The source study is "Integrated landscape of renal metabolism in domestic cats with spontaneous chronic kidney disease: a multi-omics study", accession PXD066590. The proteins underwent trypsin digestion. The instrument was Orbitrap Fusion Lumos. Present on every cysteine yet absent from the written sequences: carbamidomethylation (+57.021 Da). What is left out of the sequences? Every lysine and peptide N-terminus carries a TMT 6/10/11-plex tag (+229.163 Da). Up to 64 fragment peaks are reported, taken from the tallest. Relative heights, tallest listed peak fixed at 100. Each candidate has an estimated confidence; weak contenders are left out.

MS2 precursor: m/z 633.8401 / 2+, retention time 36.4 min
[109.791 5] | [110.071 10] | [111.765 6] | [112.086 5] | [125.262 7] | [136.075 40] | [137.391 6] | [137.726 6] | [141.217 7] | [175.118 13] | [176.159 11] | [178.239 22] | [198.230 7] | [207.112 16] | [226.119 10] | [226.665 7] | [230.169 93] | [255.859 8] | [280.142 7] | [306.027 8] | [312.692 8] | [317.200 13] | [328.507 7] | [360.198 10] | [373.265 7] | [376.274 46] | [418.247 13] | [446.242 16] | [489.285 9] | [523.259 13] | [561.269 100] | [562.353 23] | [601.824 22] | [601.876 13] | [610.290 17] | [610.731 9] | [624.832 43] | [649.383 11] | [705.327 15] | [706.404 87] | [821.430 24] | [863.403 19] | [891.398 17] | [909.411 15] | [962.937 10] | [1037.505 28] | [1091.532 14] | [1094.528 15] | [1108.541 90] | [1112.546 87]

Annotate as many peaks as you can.
376.27: y_1; 562.35: y_2; 649.38: y_3; 706.40: y_4; 821.43: y_5; 317.20: b_1; 446.24: b_2; 561.27: b_3; 705.33: b_5; 891.40: b_6; 418.25: a_2; 863.40: a_6; 624.83: precursor-H2O++; 230.17: tag ion

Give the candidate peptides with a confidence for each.
SEDGSWK [0.99]

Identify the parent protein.
Acyl-coenzyme A thioesterase THEM4 (THEM4, A0ABI7ZE61), residues 111 to 117.

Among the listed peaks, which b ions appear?
b1, b2, b3, b5 and b6.

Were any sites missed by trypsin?
Missed cleavages: none.